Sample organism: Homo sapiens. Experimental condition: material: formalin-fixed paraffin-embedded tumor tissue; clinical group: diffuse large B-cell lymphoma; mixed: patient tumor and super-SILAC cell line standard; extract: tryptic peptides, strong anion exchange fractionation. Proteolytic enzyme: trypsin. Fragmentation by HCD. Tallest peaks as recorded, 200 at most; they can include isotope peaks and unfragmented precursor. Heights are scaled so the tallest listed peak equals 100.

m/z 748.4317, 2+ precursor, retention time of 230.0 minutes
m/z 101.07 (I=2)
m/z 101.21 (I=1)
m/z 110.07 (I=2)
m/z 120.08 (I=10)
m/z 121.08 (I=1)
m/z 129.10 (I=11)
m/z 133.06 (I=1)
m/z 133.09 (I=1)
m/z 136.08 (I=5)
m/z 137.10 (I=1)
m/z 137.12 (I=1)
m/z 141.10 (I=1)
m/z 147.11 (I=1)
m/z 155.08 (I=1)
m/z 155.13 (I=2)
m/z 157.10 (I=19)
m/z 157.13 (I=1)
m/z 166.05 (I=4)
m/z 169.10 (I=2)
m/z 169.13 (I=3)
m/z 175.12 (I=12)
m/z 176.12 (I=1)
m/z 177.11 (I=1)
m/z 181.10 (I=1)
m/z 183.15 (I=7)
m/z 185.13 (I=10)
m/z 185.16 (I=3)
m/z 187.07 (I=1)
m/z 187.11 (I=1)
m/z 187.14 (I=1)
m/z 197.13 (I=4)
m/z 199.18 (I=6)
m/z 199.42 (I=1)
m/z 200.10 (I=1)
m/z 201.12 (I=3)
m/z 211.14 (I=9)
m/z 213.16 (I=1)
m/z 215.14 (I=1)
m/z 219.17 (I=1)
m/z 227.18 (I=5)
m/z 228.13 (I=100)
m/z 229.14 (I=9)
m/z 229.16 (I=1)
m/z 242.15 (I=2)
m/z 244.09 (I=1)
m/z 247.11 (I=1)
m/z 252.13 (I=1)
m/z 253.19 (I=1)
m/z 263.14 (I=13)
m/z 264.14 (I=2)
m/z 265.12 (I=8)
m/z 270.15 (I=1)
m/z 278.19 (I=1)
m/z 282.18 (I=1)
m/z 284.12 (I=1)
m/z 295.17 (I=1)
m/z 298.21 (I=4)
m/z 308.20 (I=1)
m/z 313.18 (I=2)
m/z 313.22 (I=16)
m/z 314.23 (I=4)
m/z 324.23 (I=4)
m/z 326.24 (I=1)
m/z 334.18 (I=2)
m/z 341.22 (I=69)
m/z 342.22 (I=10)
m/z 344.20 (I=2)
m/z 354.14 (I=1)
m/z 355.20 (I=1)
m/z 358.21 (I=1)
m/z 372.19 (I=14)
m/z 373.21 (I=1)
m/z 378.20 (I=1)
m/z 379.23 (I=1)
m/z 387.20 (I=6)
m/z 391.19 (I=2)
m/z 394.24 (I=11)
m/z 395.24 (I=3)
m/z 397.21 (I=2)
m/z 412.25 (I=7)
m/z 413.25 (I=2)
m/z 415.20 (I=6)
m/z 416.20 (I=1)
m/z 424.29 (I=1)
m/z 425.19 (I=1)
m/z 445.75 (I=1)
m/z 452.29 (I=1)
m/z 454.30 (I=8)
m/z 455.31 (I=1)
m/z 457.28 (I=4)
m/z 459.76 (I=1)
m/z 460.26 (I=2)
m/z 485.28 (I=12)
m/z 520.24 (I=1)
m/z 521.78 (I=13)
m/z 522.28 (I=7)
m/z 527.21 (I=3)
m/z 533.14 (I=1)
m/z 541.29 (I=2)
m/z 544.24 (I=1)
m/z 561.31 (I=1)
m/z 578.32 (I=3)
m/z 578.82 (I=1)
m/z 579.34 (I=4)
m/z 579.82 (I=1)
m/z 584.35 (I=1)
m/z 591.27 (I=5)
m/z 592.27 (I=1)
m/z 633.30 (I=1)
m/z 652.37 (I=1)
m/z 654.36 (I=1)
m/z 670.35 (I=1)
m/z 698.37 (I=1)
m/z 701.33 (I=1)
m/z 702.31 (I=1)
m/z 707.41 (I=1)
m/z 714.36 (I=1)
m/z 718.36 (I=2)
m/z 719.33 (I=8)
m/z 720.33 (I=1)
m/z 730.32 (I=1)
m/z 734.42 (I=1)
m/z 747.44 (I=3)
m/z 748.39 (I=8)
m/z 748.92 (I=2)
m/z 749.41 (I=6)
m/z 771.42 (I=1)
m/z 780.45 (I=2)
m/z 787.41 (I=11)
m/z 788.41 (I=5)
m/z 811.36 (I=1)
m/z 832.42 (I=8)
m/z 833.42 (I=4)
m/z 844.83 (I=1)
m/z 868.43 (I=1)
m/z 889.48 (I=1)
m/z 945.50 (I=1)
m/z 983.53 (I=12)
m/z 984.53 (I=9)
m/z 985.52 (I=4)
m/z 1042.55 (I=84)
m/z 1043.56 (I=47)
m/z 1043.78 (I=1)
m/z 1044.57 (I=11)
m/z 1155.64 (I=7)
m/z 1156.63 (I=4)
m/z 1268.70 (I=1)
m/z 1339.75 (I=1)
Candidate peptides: {"(+43.01)-IALLPLLQAETDR": 0.99}
Modifications: carbamylation on the N-terminus | Formula: C66H114N18O21 | Error: +5.5 ppm | Species: Homo sapiens | Measured neutral mass: 1494.849 Da | Order not shown by the fragments: T11-D12
Fragment ions: 101.07 imm(Q), 129.10 a1, 157.10 b1, 157.13 AL-CO internal, 175.12 y1, 176.12 y1 M+1, 183.15 LP-CO internal, 185.13 AL internal, 199.18 LL-CO internal, 200.10 QA internal, 211.14 LP internal, 227.18 LL internal, 228.13 b2, 229.14 b2 M+1, 242.15 LQ internal, 298.21 ALL internal, 313.22 a3, 314.23 a3 M+1, 324.23 LLP internal, 341.22 b3, 342.22 b3 M+1, 391.19 y3, 452.29 PLLQ internal, 454.30 b4, 455.31 b4 M+1, 520.24 y4, 521.78 y9^2+, 522.28 y9^2+ M+1, 578.32 y10^2+, 578.82 y10^2+ M+1, 591.27 y5, 592.27 y5 M+1, 702.31 y6-NH3, 719.33 y6, 720.33 y6 M+1, 832.42 y7, 833.42 y7 M+1, 945.50 y8, 1042.55 y9, 1043.56 y9 M+1, 1044.57 y9 M+2, 1155.64 y10, 1339.75 y12